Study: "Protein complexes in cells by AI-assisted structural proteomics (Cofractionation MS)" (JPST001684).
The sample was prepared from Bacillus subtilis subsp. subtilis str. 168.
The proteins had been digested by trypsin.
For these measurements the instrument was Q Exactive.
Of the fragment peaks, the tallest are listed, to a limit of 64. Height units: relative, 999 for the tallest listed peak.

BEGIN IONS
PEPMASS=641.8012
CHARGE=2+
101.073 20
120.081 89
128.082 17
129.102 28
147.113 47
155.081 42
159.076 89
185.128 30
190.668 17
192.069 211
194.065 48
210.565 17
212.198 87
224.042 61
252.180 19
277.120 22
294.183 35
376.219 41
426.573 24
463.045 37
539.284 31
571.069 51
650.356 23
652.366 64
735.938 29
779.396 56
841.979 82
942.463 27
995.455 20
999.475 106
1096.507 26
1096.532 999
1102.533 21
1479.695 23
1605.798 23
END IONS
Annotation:
101.073: imm(Q)
120.081: imm(F)
129.102: y1-H2O
147.113: y1
155.081: int(PG)
159.076: a2
294.183: y2
650.356: y5
779.396: y6
942.463: y7
999.475: y8
1096.532: y9
Proposed peptide: DAPGYEDLQFK
Confidence: high
Mods: none
Formula: C58H83N13O20
Share of listed intensity explained: 61%
Bond coverage: 7 of 10
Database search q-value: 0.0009
Species: Bacillus subtilis
Order not fixed by the main ion series: D1-A2, D7-Q9